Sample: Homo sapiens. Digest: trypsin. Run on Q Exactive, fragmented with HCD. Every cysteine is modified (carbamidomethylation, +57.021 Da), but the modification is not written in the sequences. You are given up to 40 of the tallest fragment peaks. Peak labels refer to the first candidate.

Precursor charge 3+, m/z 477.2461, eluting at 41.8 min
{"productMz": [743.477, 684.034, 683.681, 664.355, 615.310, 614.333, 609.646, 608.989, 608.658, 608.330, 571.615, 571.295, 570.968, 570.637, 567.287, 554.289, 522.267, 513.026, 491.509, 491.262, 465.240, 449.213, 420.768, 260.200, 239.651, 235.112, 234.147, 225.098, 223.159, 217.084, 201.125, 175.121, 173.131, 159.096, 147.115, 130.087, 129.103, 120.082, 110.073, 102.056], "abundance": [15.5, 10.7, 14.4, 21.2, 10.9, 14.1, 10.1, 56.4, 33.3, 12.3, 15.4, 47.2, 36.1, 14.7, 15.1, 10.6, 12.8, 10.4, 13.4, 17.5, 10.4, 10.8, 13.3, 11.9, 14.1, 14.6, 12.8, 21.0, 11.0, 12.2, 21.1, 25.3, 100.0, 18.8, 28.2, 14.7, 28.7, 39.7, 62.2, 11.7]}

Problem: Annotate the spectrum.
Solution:
Imm-H	110.073
Imm-F	120.082
y1-H2O	129.103
y1-NH3	130.087
y1	147.115
Imm-W	159.096
a2	173.131
b2	201.125
y2	260.200
y7++	465.240
y8++	522.267
y9++	615.310
y5	664.355

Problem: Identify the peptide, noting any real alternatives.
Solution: SIWNHQPCFLK
Certainty: 99%

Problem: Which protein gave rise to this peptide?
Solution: Vesicular integral-membrane protein VIP36 (LMAN2, Q12907), residues 100 to 110.

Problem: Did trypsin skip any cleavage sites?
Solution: No.

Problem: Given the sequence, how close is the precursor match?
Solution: The m/z calculates to 477.2397, so the error is +13.4 ppm.